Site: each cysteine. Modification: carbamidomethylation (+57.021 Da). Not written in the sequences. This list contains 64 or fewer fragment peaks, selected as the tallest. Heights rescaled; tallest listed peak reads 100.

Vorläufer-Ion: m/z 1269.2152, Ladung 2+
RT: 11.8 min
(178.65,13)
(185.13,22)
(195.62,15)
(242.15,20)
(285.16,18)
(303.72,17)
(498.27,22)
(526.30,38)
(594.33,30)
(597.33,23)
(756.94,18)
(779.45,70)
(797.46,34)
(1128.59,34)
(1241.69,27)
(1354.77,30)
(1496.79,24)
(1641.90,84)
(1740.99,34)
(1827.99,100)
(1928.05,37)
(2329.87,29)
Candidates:
#1 IALQNAVSVSSLLLTTEATVHEIK - 0.90
Chemical formula: C112H193N29O37
Monoisotopic mass: 2536.4112 Da
Bond coverage: 9 of 23
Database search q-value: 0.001
Protein: Chaperonin GroEL (groEL, P42383)
Precursor neutral mass: 2536.416 Da
Ion assignments:
| m/z | ion |
|---|---|
| 526.30 | y4 |
| 1128.59 | y10 |
| 1241.69 | y11 |
| 1354.77 | y12 |
| 1641.90 | y15 |
| 1827.99 | y17 |
| 185.13 | b2 |
| 797.46 | b8 |
| 1740.99 | b17 |
| 594.33 | b6-NH3 |
| 779.45 | b8-H2O |
| 242.15 | LQ internal |
| 285.16 | NAV internal |

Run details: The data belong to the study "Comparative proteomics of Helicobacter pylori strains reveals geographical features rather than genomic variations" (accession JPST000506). Recorded for this sample: organism: Helicobacter pylori. The protein sample was treated with trypsin for digestion.